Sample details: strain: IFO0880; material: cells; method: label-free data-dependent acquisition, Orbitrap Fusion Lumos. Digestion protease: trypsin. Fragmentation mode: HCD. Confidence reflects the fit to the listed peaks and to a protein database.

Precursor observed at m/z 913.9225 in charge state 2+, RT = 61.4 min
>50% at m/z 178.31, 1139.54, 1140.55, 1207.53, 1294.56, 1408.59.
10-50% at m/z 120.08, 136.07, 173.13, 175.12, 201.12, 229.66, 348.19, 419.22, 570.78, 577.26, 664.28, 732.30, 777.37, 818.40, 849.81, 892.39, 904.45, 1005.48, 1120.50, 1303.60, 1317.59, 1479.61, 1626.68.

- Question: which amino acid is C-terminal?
  Residue: arginine (R).

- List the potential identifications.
  #1 SIFANSSDLDLSSEEGR	99%

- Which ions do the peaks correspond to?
  immonium F 120.08, a2 173.13, y1 175.12, b2 201.12, b3 348.19, b4 419.22, y5 577.26, y6 664.28, y7 777.37, y8 892.39, y9 1005.48, y10 1120.50, y11 1207.53, y12 1294.56, y13 1408.59, y15 1626.68

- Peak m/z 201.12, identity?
  That peak, m/z 201.12, is b2: the first 2 residues (SI), charge 1+.

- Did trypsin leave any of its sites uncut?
  No site was missed.